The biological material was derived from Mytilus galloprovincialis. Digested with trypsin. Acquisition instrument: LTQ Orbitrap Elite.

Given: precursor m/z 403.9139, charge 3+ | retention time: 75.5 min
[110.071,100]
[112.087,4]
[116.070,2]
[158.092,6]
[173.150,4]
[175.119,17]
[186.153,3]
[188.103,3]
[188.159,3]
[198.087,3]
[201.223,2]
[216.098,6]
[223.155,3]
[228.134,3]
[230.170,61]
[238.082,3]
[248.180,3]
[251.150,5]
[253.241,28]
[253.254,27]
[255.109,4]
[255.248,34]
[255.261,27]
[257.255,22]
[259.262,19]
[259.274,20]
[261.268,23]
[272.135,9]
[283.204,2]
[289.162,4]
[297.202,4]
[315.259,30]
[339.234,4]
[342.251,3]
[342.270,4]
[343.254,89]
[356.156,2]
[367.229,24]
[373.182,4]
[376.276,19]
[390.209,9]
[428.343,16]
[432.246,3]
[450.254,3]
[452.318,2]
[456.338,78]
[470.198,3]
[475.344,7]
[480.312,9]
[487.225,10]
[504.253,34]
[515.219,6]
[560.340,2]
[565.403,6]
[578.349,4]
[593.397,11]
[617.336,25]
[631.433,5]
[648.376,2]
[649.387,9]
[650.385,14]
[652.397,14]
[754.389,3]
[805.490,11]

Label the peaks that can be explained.
175.119 [y(1)], 289.162 [y(2)], 390.209 [y(3)], 504.253 [y(4)], 617.336 [y(5)], 754.389 [y(6)], 343.254 [b(1)], 456.338 [b(2)], 593.397 [b(3)], 297.202 [b(3)++], 158.092 [y(1)-NH3], 272.135 [y(2)-NH3], 373.182 [y(3)-NH3], 487.225 [y(4)-NH3], 315.259 [a(1)], 428.343 [a(2)], 565.403 [a(3)], 188.103 [NT-CO internal], 198.087 [NT-H2O internal], 216.098 [NT internal], 223.155 [LH-CO internal], 228.134 [LN internal], 251.150 [LH internal], 110.071 [imm H], 112.087 [imm R-NH3], 230.170 [intact tag]

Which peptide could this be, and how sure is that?
(tmt)-LLHLNTNR (almost certain)

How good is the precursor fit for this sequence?
theoretical_mz=403.9137; error=+0.5 ppm.